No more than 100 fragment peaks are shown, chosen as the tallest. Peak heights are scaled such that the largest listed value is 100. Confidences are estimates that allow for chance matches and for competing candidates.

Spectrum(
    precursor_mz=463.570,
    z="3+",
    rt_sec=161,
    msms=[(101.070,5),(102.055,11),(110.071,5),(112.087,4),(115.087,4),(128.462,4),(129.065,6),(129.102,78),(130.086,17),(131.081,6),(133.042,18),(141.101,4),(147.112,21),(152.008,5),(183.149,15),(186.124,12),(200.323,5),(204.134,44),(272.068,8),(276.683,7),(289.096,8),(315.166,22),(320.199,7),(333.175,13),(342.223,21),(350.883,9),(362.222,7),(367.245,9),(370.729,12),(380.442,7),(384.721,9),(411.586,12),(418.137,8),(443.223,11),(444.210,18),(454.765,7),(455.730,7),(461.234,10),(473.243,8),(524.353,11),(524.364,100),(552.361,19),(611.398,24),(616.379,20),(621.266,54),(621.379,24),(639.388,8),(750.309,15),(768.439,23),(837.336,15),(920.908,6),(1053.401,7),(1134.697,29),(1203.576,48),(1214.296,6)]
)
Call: GKRPLSEC[Carbamidomethyl]QEGK
Est. probability: 99%
Chemical formula: C56H97N19O20S; Theoretical neutral mass: 1387.6878 Da; Neutral mass: 1387.688 Da; Stretches of unproven order: G1-K2, P4-L5
Peaks accounted for:
101.070 → Imm-Q
102.055 → Imm-E
112.087 → Imm-R-NH3
129.102 → y1-H2O
130.086 → y1-NH3
133.042 → Imm-C(cam)
147.112 → y1
186.124 → b2
204.134 → y2
276.683 → b5²⁺
289.096 → int. C[Carbamidomethyl]Q
315.166 → y3-H2O
320.199 → b6²⁺
333.175 → y3
342.223 → b3
367.245 → int. RPL
384.721 → b7²⁺
418.137 → int. EC[Carbamidomethyl]Q
443.223 → y4-H2O
444.210 → y4-NH3
455.730 → b8-H2O²⁺
461.234 → y4
524.364 → a5
552.361 → b5
611.398 → a6
621.266 → y5
621.379 → b6-H2O
639.388 → b6
750.309 → y6
768.439 → b7
837.336 → y7
1203.576 → y10

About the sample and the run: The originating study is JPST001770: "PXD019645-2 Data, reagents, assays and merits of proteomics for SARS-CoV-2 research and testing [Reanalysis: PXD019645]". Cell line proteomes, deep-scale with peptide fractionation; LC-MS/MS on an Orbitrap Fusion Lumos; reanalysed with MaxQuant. The enzyme used for digestion was trypsin. Which instrument? Orbitrap Fusion Lumos.